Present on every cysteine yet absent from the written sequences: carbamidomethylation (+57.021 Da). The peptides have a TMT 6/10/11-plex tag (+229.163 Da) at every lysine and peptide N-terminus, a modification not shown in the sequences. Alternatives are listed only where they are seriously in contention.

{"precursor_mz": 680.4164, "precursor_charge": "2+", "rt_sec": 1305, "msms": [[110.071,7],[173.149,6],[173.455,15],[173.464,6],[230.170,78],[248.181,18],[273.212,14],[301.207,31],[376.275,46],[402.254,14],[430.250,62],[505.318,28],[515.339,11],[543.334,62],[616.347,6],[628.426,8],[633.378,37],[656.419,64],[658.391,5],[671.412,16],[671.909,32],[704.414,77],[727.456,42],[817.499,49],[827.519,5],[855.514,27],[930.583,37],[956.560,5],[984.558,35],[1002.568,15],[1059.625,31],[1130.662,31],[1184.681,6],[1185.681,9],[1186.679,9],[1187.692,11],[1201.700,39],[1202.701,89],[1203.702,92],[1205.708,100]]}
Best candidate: AELLAQEK
Conf.: 0.99
Lower-ranked matches: none close
Mods: only the fixed ones | Formula: C55[13C]8H108N12[15N]2O18 | Theoretical neutral mass: 1358.8175 Da | Mass error: +0.5 ppm | Share of listed intensity explained: 64% | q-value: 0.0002 | Protein's organism: Homo sapiens | Precursor neutral mass: 1358.818 Da | Stretches of unproven order: none
Explained peaks:
whole tag 230.170
a1 273.212
b1 301.207
y1 376.275
a2 402.254
b2 430.250
y2 505.318
a3 515.339
b3 543.334
y3-NH3 616.347
a4 628.426
y3 633.378
b4 656.419
precursor-H2O²⁺ 671.412
precursor-NH3²⁺ 671.909
y4 704.414
b5 727.456
y5 817.499
a6 827.519
b6 855.514
y6 930.583
a7 956.560
b7 984.558
y7 1059.625

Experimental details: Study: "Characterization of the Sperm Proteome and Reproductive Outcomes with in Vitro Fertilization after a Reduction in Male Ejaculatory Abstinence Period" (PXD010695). Species sampled: Homo sapiens. Sample details: material: sperm from semen; clinical group: normal. Proteolysis was carried out with trypsin. Spectra were recorded on Orbitrap Fusion using HCD fragmentation.